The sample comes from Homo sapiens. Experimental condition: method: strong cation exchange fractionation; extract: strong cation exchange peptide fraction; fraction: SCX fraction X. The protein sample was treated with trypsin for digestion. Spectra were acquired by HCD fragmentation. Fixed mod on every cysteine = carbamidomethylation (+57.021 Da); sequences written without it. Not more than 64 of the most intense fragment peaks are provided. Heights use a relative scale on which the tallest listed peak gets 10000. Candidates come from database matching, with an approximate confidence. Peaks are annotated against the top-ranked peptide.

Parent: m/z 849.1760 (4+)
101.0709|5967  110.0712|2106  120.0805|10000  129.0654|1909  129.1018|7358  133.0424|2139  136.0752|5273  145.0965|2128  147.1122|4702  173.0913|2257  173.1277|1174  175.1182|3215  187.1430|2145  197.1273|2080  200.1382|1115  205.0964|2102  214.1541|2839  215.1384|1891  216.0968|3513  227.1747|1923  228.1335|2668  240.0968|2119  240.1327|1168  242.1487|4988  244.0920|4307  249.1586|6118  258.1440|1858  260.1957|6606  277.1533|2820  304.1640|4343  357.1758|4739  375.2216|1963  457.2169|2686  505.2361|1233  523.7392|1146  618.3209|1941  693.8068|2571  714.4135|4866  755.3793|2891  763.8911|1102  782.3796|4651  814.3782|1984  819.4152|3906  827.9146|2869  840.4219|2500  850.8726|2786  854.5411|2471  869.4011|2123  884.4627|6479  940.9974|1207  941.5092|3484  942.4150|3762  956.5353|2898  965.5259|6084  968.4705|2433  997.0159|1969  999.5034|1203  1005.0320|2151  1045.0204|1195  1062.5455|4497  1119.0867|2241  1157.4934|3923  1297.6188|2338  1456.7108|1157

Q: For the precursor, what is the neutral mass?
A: That works out to 3392.675 Da: (m/z − 1.00728) × 4.

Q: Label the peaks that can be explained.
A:
147.1122 y1
260.1957 y2
375.2216 y3
763.8911 y13^2+
827.9146 y14^2+
884.4627 y15^2+
940.9974 y16^2+
1005.0320 y17^2+
1062.5455 y18^2+
1119.0867 y19^2+
173.0913 b2
457.2169 b4
782.3796 b7
942.4150 b8
1157.4934 b10
129.1018 y1-H2O
755.3793 y13-NH3^2+
819.4152 y14-NH3^2+
145.0965 a2
357.1758 int(QLD)
101.0709 imm(Q)
110.0712 imm(H)
120.0805 imm(F)
133.0424 imm(C(cam))

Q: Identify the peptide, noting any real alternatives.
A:
* TAFHPDLCSQLDQLLQQQSGEFSFLKDLK (prob. 99%)